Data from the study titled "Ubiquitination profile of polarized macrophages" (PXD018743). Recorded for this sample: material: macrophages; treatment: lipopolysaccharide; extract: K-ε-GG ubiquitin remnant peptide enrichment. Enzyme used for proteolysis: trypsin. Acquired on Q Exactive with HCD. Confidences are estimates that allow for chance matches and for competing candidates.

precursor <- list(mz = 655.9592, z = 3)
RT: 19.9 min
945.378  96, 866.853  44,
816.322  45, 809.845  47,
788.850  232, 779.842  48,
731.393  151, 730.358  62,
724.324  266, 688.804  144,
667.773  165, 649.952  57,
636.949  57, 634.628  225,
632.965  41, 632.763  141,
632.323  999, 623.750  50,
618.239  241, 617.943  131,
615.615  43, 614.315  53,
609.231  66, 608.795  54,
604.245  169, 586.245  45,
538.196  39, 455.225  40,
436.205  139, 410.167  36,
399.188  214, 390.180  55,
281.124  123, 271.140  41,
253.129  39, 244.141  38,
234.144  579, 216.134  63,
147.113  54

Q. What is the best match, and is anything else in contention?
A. M(ox)K(gg)EAC(cam)SSSSHVPVSDSK [99%]

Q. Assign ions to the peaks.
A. 147.113 (y1); 216.134 (y2-H2O); 234.144 (y2); 390.180 (b2); 399.188 (internal-PVSD); 410.167 (b6-H2O^2); 436.205 (y4); 455.225 (b3-CH4SO); 608.795 (y12^2); 609.231 (b10-H2O^2); 614.315 (y6-H2O); 618.239 (b10^2); 632.323 (y6); 634.628 (prec-CH4SO^3); 649.952 (prec-H2O^3); 667.773 (b11^2); 688.804 (y13^2); 724.324 (y14^2); 731.393 (y7); 779.842 (y15-H2O^2); 788.850 (y15^2); 866.853 (b15^2)

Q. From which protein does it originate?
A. Ras association domain-containing protein 4 (Rassf4, Q8CB96), residues 1 to 17.

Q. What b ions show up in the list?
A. b2, b10, b11 and b15.

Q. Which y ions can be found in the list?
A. y1, y2, y4, y6, y7, y12, y13, y14 and y15.

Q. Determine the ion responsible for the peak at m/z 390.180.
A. The signal at m/z 390.180 is annotated b2: the first 2 residues (MK), charge 1+.